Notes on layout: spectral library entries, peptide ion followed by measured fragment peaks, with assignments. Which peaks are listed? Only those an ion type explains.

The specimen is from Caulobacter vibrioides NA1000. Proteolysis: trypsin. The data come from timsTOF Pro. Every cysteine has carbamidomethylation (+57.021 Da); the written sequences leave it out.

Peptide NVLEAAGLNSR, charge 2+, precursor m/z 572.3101
214.120 10 b2
285.154 4 int. GLN
310.175 5 b3-NH3
314.169 3 int. LEA
327.200 8 b3
359.165 11 y3-NH3
376.200 6 y3
456.249 10 b4
457.245 5 y9-NH3++
489.275 4 y4
527.282 8 b5
546.299 50 y5
617.336 59 y6
688.373 82 y7
799.403 16 y8-H2O
817.417 100 y8
912.483 4 y9-H2O
930.504 100 y9
Match probability: 0.99

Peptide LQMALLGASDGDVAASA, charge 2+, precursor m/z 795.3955
242.150 12 b2
260.107 9 int. QM
319.163 8 y4
331.141 11 int. QMA
343.161 16 int. GDVA
373.190 36 b3
375.113 14 int. SDGD
427.202 20 b4-NH3
444.226 43 b4
529.318 19 a5
540.286 19 b5-NH3
557.310 69 b5
670.397 100 b6
727.419 13 b7
774.336 7 y9-H2O
798.453 45 b8
902.386 11 y11-H2O
920.396 11 y11
1000.517 12 b10
1015.466 12 y12-H2O
1172.571 21 b12
1271.621 15 b13
1342.670 19 b14
Match probability: 0.99